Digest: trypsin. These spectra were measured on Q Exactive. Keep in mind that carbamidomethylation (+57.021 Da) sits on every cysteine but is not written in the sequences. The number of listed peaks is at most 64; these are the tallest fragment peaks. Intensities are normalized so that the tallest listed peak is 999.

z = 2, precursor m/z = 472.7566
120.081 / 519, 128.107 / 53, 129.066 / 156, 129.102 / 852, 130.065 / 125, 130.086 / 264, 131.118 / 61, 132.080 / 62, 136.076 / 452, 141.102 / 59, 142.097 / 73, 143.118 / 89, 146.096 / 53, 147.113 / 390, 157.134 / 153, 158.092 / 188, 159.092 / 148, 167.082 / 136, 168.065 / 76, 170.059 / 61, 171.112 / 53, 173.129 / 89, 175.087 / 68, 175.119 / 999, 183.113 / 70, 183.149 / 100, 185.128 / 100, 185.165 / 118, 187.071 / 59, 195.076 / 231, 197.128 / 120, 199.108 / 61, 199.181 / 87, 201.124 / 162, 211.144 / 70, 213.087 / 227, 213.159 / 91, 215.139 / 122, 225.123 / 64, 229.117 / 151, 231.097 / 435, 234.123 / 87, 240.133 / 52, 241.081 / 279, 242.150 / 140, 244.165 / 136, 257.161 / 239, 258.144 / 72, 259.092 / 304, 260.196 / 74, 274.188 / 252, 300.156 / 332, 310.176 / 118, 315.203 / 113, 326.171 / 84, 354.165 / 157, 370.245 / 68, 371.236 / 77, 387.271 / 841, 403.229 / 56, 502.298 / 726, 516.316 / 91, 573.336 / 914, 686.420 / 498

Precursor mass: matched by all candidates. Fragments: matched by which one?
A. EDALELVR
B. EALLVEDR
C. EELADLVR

C; EELADLVR.

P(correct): 99%
Annotation: y1 (175.119), y2 (274.188), y3 (387.271), y4 (502.298), y5 (573.336), y6 (686.420), b2 (259.092), y1-NH3 (158.092), y2-NH3 (257.161), y3-NH3 (370.245), b2-H2O (241.081), b3-H2O (354.165), a2 (231.097), internal LA-CO (157.134), internal LA (185.128), internal LV-CO (185.165), internal AD (187.071), internal DL-CO (201.124), internal LV (213.159), internal DL (229.117), internal LAD (300.156)